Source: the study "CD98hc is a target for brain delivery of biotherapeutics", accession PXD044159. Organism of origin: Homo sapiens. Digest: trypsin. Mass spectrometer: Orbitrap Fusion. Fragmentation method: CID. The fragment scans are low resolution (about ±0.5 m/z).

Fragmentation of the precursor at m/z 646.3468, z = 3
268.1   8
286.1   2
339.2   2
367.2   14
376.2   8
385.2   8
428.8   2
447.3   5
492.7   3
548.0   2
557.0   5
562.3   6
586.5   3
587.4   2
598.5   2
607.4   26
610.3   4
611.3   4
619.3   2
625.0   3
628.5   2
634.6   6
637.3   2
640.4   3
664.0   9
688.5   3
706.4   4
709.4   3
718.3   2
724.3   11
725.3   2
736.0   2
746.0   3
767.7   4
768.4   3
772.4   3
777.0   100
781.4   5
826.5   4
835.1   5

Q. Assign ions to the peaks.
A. {"y(1)": 376.2, "y(2)": 447.3, "y(3)": 562.3, "y(4)": 709.4, "y(8)^2": 607.4, "y(9)^2": 664.0, "y(11)^2": 777.0, "y(12)^2": 826.5, "b(3)": 286.1, "b(4)": 385.2, "b(7)": 724.3, "b(14)^2": 781.4, "b(3)-H2O": 268.1, "b(4)-H2O": 367.2, "b(7)-H2O": 706.4, "b(7) iso1": 725.3}

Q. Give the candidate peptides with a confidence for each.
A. ALTVPELTQQM[Oxidation]FDAK[TMT6plex] (confidence 0.99)

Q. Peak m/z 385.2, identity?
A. You are looking at b(4) at m/z 385.2, which corresponds to the first 4 residues (ALTV), charge 1+.